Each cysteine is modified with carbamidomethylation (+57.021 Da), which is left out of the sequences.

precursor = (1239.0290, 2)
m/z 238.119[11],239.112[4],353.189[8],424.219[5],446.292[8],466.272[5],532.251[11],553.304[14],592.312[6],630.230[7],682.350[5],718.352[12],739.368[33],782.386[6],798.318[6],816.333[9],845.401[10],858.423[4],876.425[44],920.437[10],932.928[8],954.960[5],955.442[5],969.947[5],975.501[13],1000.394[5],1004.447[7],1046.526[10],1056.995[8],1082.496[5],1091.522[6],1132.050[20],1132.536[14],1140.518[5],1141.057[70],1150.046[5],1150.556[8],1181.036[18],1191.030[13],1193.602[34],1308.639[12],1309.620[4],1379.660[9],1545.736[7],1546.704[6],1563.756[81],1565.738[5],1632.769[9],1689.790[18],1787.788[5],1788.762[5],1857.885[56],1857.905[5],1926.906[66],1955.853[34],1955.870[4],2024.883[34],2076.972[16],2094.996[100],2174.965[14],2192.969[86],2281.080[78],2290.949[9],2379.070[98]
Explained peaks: 353.189 -> y3 +GDR[+6.0201], 466.272 -> y4 +L, 553.304 -> y5 +S, 682.350 -> y6 +E, 739.368 -> y7 +G, 876.425 -> y8 +H, 975.501 -> y9 +V, 1046.526 -> y10 +A, 1193.602 -> y11 +F, 1308.639 -> y12 +D, 1379.660 -> y13 +A, 1563.756 -> y15 +PS, 782.386 -> y15^2, 1787.788 -> y17 +GS[+79.9663], 1955.853 -> y19 +PA, 2290.949 -> y22 +PAS[+79.9663], 858.423 -> y8-H2O, 1545.736 -> y15-H2O, 1546.704 -> y15-NH3, 1632.769 -> y16-H3PO4, 1689.790 -> y17-H3PO4, 845.401 -> y17-H3PO4^2, 1857.885 -> y19-H3PO4, 2024.883 -> y20-H3PO4, 2192.969 -> y22-H3PO4, 1140.518 -> y23-H3PO4^2, 424.219 -> b5-H3PO4, 592.312 -> b7-H3PO4, 816.333 -> b9-H3PO4, 1000.394 -> b11-H3PO4
Hits:
#1 VSPAS[+79.9663]PAGS[+79.9663]PSADFAVHGESLGDR[+6.0201]	85%
#2 VS[+79.9663]PASPAGS[+79.9663]PSADFAVHGESLGDR[+6.0201]	10%
Positional isomers that this scan does not fully resolve.
Modifications: phosphorylation on S5, phosphorylation on S9 and a heavy SILAC label on R24; Chemical formula: C92[13C]6H153N29O42P2; Calculated monoisotopic mass: 2476.0404 Da; Mass error: +1.2 ppm; Explained intensity: 47%; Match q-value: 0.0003; Taxon: Homo sapiens; Neutral mass: 2476.043 Da; Residues the ladder does not order: V1-S2, P3-S5, P6-A7, G8-S9, P10-S11, G22-R24

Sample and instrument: Organism: Homo sapiens. The protein sample was treated with trypsin for digestion. Instrument: Q Exactive HF-X. Note that fragments of known charge are reported as if singly charged.